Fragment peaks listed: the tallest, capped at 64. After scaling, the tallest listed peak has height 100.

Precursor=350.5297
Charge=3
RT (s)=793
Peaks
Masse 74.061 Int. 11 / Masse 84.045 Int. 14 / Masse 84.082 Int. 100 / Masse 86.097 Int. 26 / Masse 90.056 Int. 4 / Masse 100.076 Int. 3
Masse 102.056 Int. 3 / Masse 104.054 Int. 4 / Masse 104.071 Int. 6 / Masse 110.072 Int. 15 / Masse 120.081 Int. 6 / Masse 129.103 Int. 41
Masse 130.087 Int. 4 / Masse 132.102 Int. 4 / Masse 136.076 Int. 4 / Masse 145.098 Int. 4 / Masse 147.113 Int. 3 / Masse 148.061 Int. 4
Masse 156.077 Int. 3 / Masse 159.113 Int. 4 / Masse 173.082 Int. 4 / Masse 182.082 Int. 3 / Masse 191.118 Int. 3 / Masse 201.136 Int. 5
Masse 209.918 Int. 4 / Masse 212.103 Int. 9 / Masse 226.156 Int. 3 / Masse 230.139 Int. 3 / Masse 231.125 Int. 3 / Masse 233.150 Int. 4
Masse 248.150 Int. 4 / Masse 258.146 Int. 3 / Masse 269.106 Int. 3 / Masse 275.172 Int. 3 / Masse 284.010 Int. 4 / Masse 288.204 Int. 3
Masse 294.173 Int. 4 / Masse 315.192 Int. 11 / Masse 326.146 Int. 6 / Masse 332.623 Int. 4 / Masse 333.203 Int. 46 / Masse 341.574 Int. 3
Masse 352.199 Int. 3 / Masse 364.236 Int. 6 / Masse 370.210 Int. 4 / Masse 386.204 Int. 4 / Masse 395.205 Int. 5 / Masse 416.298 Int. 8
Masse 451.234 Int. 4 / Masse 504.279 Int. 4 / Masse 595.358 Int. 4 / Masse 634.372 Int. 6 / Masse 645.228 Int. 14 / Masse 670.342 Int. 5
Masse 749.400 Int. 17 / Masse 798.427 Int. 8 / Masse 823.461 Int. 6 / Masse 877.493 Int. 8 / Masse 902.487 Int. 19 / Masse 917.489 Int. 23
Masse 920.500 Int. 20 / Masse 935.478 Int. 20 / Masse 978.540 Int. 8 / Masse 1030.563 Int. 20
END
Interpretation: ATKDSMIRK - 99%
Modified residues: none
Molecular formula: C43H80N14O14S
Mass error: -2.5 ppm
Matched intensity: 39%
Backbone bonds with an ion: 6 of 8
Species: Homo sapiens
Measured neutral mass: 1048.567 Da
What each peak is: y1++ (74.061); imm. K-NH3 (84.082); imm. L/I (86.097); imm. M (104.054); y1-H2O (129.103); y1-NH3 (130.087); a2 (145.098); y1 (147.113); y3 (416.298); y5 (634.372); y6 (749.400); y7 (877.493); y8 (978.540)

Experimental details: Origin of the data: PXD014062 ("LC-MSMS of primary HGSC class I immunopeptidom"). The biological source of the sample is Homo sapiens. Tumor homogenized in CHAPS lysis buffer; MHC class I peptides immunoprecipitated with W6/32 antibody beads, dried; nano-LC C18 56-min gradient on Q Exactive HF, data-dependent top-20 MS/MS. The sample: material: ovarian tumor tissue; clinical group: high-grade serous ovarian carcinoma; extract: MHC class I immunoprecipitated peptides (W6/32). There was no protease digestion in this experiment. Spectra were acquired on Q Exactive HF.